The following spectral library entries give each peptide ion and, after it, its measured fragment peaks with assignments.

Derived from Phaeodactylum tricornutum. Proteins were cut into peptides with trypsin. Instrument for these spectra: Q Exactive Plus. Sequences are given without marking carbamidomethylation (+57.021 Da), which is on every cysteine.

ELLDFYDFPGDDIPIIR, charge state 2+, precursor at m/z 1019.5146
143.118	1	?
147.112	2	?
159.077	1	?
159.091	4	?
175.119	19	y1
177.102	11	?
183.113	2	?
183.148	5	internal-IP-CO
185.092	2	?
197.128	9	?
199.179	2	internal-LL-CO
201.123	5	internal-LD-CO
211.144	5	internal-IP
212.102	3	?
215.138	33	a2
216.097	1	?
225.123	6	b2-H2O
227.175	2	internal-LL
228.133	1	?
229.117	14	internal-LD
233.127	2	?
233.164	1	?
235.107	14	internal-DF-CO
242.148	2	?
243.133	28	b2
261.124	1	?
263.102	12	internal-DF
271.175	2	y2-NH3
276.169	9	?
277.118	2	?
279.097	2	internal-YD
283.141	4	internal-FY-CO
288.201	4	y2
293.112	2	?
304.163	2	?
310.212	4	?
311.138	2	internal-FY
317.184	2	?
331.164	2	?
338.207	9	b3-H2O
342.201	4	internal-LLD
345.180	6	?
353.150	1	?
356.219	2	b3
358.164	2	?
376.186	6	internal-LDF
385.133	5	internal-PGDD
390.201	3	?
392.145	7	?
398.170	2	?
407.230	6	?
425.238	4	?
426.165	18	internal-DFY
440.177	1	?
453.233	18	b4-H2O
458.267	1	?
470.223	1	?
471.242	9	b4
481.312	9	y4-NH3
493.244	2	?
498.216	4	internal-PGDDI
498.339	38	y4
505.230	6	?
511.253	2	?
541.193	5	internal-DFYD
555.209	4	?
572.303	4	?
573.295	4	?
589.286	4	?
590.310	5	?
600.300	4	b5-H2O
611.422	51	y5
618.311	6	b5
640.302	2	?
668.289	1	?
683.313	2	?
726.447	15	y6
763.356	1	b6-H2O
768.348	1	?
781.368	1	b6
841.478	4	y7
896.391	2	b7
898.496	9	y8
930.390	2	?
974.480	1	?
978.511	2	y9-NH3
995.549	100	y9
1124.613	2	y10-H2O
1142.620	41	y10
1240.624	1	y11-NH3
1241.605	2	?
1257.647	27	y11
1259.635	4	?
1326.580	3	?
1403.683	1	y12-NH3
1420.708	24	y12
1567.769	12	y13
1682.815	10	y14
1684.794	4	?
1795.863	2	y15
Match probability: 99%

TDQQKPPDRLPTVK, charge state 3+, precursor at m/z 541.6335
115.086	3	?
120.080	17	?
127.050	3	?
127.086	3	?
129.065	18	?
129.102	100	y1-H2O
130.086	39	y1-NH3
133.042	3	?
136.061	11	?
136.075	33	?
141.065	4	?
141.101	10	?
143.117	8	?
145.060	4	?
146.092	4	?
147.112	40	y1
155.080	4	?
157.133	4	?
158.092	8	?
159.076	3	?
159.112	4	?
167.092	6	?
169.096	8	?
169.133	3	?
171.075	17	?
173.128	4	?
175.118	31	?
181.060	3	?
185.091	4	?
185.128	4	?
186.087	4	?
187.142	3	?
189.086	12	a2
197.128	4	?
199.070	4	b2-H2O
199.107	4	?
200.138	3	?
204.133	3	?
217.081	16	b2
226.117	6	?
226.155	3	?
239.113	8	?
239.149	12	?
240.096	4	?
240.133	17	?
244.092	9	?
246.180	3	y2
257.123	12	?
257.158	3	?
312.177	7	?
341.145	3	?
345.139	4	b3
351.164	3	?
357.237	3	y6++
362.165	3	?
384.178	3	?
388.200	4	?
398.179	3	?
405.220	3	?
412.181	4	?
435.693	3	?
440.236	15	?
457.929	3	?
463.275	8	y8++
463.603	3	?
463.934	11	?
464.211	3	?
473.196	3	b4
502.793	4	y9-H2O++
503.293	7	y9-NH3++
507.951	4	y13+++
511.800	53	y9++
553.318	12	?
563.806	3	?
575.849	9	y10++
609.300	3	?
610.293	3	?
613.240	7	?
624.359	16	?
627.221	4	?
631.358	7	y11-NH3++
631.842	7	?
680.360	4	b12-H2O++
682.262	9	?
689.355	9	b12++
695.395	8	y12-NH3++
700.277	22	?
713.466	4	y6
720.348	3	?
733.394	3	?
752.412	12	y13-H2O++
759.409	10	?
777.423	3	?
809.432	40	?
848.497	4	?
876.489	8	?
877.510	3	?
925.548	12	y8
1004.583	4	y9-H2O
1022.599	29	y9
Match probability: 99%